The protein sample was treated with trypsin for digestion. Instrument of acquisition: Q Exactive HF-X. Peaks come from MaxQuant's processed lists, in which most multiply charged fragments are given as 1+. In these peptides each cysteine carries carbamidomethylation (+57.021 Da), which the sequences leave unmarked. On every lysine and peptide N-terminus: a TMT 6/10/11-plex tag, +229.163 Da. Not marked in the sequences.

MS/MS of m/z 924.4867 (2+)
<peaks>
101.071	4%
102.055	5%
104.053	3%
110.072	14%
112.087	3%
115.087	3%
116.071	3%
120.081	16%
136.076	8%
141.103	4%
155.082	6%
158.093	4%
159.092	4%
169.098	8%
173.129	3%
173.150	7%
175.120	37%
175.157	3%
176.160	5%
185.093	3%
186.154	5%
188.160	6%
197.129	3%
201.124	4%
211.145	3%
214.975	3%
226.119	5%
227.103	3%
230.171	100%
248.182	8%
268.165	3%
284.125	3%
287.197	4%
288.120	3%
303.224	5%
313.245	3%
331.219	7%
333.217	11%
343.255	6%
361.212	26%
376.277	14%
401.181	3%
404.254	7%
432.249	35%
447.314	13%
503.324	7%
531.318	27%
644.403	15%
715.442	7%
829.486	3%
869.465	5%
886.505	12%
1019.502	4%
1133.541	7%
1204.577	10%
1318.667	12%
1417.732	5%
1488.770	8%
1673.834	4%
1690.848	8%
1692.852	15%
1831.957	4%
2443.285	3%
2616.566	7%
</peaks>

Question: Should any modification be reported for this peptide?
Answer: No, there is none to report.

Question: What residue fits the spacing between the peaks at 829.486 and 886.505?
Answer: Spacing 57.019 -> glycine (G), residue mass 57.021.

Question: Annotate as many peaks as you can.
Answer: y1+ +R at 175.12; y9+ at 1019.50; y10+ +N at 1133.54; y11+ +A at 1204.58; b1+ +M at 361.21; b2+ +A at 432.25; b3+ +V at 531.32; b4+ +L at 644.40; b5+ +A at 715.44; b6+ +N at 829.49; b7+ +G at 886.51; y1-NH3+ at 158.09; y3-NH3+ at 401.18; a1+ at 333.22; a2+ at 404.25; a3+ at 503.32; Q immonium at 101.07; M immonium at 104.05; R-NH3 immonium at 112.09; tag ion at 230.17

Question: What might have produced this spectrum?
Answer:
1. MAVLANGVMNSLQDR (99%)

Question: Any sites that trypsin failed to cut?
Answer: None.